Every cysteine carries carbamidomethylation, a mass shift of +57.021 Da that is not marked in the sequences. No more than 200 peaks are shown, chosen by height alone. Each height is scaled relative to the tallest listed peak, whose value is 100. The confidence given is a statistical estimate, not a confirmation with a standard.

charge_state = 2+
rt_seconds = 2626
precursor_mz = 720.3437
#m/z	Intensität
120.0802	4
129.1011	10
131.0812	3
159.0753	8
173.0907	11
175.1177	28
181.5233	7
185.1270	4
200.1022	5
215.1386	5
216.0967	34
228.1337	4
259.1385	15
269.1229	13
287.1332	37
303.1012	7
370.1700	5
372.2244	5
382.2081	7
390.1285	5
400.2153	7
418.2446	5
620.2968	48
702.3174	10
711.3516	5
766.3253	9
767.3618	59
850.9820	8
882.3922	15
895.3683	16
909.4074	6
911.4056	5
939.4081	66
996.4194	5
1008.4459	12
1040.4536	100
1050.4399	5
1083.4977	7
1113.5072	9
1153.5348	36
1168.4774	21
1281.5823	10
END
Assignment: SAGALTGDFPSSSSR (almost certain)
Mods: none
Theoretical neutral mass: 1438.6688 Da
Precursor error: +2.8 ppm
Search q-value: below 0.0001
Explained peaks:
120.0802 → imm(F)
131.0812 → a2
159.0753 → b2
175.1177 → y1
185.1270 → AL internal
200.1022 → AGA internal
215.1386 → LT internal
216.0967 → b3
259.1385 → a4
269.1229 → b4-18
287.1332 → b4
372.2244 → a5
382.2081 → b5-18
400.2153 → b5
620.2968 → y6
767.3618 → y7
882.3922 → y8
939.4081 → y9
1040.4536 → y10
1153.5348 → y11
1281.5823 → y13

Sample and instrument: The sample is from Toxoplasma gondii ME49. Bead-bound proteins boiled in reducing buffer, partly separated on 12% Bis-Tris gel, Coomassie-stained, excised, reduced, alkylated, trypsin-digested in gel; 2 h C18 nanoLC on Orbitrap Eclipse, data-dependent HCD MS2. Sample conditions: strain: ME49; extract: in-gel tryptic digest. Protein digestion was performed with trypsin. The spectra were recorded on Orbitrap Eclipse.